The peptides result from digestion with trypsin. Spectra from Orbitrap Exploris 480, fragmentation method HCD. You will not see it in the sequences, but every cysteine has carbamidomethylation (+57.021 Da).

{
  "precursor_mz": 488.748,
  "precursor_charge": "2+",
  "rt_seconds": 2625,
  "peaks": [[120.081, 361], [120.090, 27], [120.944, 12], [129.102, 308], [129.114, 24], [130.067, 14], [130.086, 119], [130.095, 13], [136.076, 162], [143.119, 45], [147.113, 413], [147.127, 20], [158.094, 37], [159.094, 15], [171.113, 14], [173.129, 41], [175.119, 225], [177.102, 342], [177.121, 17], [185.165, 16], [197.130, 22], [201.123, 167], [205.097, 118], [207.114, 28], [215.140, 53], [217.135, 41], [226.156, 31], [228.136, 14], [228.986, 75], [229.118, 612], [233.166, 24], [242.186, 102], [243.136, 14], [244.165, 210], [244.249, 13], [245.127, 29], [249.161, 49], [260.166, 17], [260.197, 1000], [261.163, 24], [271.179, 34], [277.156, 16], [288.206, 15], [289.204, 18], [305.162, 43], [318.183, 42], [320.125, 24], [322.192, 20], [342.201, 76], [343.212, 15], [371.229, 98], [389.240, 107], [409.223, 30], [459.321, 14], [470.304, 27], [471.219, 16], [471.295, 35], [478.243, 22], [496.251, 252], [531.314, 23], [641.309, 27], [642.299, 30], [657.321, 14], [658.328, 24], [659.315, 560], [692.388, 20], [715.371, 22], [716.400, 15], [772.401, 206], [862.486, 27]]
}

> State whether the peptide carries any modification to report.
No, none.

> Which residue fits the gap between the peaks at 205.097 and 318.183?
It works out to 113.086, which fits leucine or isoleucine (L/I) (residue mass 113.084).

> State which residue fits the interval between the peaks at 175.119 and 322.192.
The gap amounts to 147.073; the matching residue is phenylalanine (F) at residue mass 147.068.

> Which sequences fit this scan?
- GFIYSSFR: secure

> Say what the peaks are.
120.081  immonium F
129.114  immonium R
136.076  immonium Y
158.094  y_1-NH3
175.119  y_1
177.102  a_2
205.097  b_2
305.162  y_2-NH3
318.183  b_3
322.192  y_2
409.223  y_3
478.243  y_4-H2O
496.251  y_4
641.309  y_5-H2O
642.299  y_5-NH3
659.315  y_5
772.401  y_6

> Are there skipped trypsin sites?
None were missed.

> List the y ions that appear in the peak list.
y1, y2, y3, y4, y5 and y6.

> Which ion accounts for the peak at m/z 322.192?
The peak at m/z 322.192 is the ion y_2, which here means the last 2 residues (FR), charge 1+.

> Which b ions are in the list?
b2 and b3.